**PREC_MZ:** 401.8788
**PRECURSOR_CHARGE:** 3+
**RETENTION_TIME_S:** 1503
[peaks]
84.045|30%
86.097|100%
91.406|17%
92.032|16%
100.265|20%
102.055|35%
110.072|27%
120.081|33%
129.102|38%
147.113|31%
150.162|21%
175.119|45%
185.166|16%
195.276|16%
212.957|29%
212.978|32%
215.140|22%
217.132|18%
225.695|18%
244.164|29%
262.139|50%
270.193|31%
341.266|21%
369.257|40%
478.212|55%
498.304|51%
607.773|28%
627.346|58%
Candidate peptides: {"RLVEEVTDDK": "99%"}
Mods: none | Monoisotopic mass: 1202.6143 Da | Mass error: +0.2 ppm | Explained intensity: 58% | Cleavages seen: 7 of 9 | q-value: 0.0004 | Protein's organism: Bos taurus
Peak assignments: y1 at 147.113 | y2 at 262.139 | y4 at 478.212 | b2 at 270.193 | b3 at 369.257 | b4 at 498.304 | b5 at 627.346 | y1-H2O at 129.102 | a3 at 341.266 | immonium E-H2O at 84.045 | immonium L/I at 86.097 | immonium E at 102.055

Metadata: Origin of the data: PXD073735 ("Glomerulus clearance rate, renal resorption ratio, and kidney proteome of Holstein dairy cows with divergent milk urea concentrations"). In terms of species, the sample is from Bos taurus. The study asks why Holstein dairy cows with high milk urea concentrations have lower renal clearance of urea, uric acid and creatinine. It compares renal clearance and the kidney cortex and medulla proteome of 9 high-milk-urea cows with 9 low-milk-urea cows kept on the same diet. Sample conditions: strain: German Holstein; material: kidney cortex and medulla; medium: total mixed ration, 15% crude protein. enzyme=trypsin. Instrument for these spectra: Q Exactive HF.